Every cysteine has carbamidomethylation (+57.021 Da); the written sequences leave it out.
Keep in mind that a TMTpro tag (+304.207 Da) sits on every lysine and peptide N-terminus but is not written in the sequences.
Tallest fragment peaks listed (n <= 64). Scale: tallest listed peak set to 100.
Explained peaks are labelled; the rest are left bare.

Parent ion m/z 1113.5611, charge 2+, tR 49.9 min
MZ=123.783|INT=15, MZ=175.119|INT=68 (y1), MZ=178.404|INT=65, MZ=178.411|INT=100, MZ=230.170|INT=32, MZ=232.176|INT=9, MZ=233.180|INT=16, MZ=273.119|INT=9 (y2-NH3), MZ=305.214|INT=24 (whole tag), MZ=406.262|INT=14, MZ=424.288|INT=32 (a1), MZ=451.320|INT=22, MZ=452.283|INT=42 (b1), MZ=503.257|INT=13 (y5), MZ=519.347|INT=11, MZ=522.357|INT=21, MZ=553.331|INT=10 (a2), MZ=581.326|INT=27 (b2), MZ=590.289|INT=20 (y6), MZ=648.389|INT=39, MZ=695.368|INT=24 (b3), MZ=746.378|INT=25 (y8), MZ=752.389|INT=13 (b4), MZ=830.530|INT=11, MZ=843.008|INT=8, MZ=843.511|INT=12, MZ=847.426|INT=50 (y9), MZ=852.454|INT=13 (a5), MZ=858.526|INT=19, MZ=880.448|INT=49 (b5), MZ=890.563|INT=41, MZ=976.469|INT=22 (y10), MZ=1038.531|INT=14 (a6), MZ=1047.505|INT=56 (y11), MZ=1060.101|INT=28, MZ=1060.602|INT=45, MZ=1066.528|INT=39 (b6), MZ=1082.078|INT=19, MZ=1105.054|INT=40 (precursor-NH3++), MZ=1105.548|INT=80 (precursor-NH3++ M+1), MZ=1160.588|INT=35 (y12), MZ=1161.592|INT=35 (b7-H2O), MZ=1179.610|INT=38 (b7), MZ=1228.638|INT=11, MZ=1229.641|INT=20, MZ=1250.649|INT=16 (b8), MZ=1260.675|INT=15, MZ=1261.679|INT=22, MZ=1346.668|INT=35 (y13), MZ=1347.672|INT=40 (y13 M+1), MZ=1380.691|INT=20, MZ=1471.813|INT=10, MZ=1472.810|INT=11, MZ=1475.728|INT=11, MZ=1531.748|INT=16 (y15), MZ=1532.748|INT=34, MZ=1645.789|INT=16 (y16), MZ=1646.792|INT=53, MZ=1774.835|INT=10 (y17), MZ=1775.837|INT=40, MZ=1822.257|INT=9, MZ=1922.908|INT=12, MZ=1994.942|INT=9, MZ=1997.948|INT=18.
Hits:
- FENGQWIAETGVSGGVDR (near certain)
Modifications: only the fixed ones
Calculated mass: 2225.1038 Da
Error: +1.7 ppm
Explained intensity: 53%
Cleavages seen: 13 of 17
Organism: Homo sapiens
Neutral mass: 2225.108 Da

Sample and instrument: Organism(s): Homo sapiens. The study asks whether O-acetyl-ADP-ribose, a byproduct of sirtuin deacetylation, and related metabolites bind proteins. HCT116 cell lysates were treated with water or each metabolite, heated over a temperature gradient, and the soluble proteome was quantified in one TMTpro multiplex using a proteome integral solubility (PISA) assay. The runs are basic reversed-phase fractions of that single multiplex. Conditions of this sample: strain: HCT116; material: cell lysate; extract: soluble fraction after 48-58 °C heat gradient; multiplexed treatments: water control, O-acetyl-ADP-ribose, ADP-ribose, nicotinamide, NAD, AMP (1 mM each). Digested with trypsin. Fragmentation: HCD; instrument: Orbitrap Fusion Lumos.